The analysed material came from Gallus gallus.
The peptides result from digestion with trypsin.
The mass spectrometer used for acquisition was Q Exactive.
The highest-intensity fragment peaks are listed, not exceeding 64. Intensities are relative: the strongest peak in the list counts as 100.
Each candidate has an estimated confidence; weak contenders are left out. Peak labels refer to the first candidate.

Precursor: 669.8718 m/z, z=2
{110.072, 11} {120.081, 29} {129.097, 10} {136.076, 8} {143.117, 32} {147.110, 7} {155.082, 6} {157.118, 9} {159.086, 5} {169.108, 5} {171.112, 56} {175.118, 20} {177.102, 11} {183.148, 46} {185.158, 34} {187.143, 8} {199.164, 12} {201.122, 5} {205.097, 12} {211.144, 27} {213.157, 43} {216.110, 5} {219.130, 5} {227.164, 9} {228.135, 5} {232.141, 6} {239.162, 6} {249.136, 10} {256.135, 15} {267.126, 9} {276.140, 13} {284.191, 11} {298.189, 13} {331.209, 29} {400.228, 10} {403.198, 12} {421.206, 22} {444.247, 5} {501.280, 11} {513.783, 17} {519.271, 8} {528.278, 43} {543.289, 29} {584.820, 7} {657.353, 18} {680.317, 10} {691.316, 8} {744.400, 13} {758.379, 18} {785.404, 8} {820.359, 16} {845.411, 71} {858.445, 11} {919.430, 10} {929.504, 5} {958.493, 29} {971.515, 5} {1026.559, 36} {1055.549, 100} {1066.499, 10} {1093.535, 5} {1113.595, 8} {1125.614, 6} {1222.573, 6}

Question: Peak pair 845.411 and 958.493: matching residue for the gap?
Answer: The difference is 113.082, which corresponds to leucine or isoleucine (L/I), residue mass 113.084.

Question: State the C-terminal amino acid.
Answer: Arginine (R).

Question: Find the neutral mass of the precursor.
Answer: 1337.729 Da, obtained as 2 × (m/z − 1.00728).

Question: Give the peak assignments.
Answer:
143.12	a2
171.11	b2
175.12	y1
183.15	internal LP-28
201.12	internal LS
211.14	internal LP
232.14	y2
331.21	y3
519.27	y10-18(2+)
528.28	y10(2+)
543.29	y5
584.82	y11(2+)
758.38	y7
845.41	y8
958.49	y9
1055.55	y10

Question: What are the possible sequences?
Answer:
* AVLPLSTNPDVGR [99%]

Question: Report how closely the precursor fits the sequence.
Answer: The m/z calculates to 669.8724, so the error is -0.9 ppm.

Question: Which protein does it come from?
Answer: NCK associated protein 1 like (NCKAP1L, A0A8V1A8Y4), residues 567 to 579; the same sequence is also encoded elsewhere (other genes: 1).